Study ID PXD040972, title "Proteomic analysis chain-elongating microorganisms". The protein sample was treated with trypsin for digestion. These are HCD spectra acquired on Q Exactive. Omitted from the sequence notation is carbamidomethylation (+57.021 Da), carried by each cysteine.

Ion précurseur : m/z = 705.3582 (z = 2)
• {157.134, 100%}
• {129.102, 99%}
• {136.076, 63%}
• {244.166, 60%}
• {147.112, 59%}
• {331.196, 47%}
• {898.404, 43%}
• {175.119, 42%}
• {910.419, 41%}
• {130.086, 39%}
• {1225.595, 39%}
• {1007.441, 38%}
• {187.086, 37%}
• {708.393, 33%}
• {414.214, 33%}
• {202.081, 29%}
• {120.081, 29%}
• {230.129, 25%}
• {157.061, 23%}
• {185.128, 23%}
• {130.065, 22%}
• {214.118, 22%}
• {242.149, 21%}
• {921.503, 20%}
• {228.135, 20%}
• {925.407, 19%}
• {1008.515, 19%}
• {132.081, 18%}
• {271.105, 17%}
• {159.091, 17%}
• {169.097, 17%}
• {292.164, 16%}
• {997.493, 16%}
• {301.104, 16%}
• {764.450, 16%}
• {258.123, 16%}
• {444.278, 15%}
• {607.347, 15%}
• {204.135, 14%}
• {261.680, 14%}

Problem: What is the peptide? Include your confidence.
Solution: AIGCSNVTYISPK
Chance of being right: 99%

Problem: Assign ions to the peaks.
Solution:
  147.112 y(1)
  244.166 y(2)
  331.196 y(3)
  444.278 y(4)
  607.347 y(5)
  708.393 y(6)
  921.503 y(8)
  1225.595 y(11)
  185.128 b(2)
  242.149 b(3)
  129.102 y(1)-H2O
  130.086 y(1)-NH3
  157.134 a(2)
  202.081 int. SN
  214.118 int. NV
  136.076 imm Y

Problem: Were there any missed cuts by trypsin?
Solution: Count: 0.

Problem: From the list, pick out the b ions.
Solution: b2 and b3.

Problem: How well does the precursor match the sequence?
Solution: Using the theoretical m/z of 705.3583, one obtains an error of -0.1 ppm.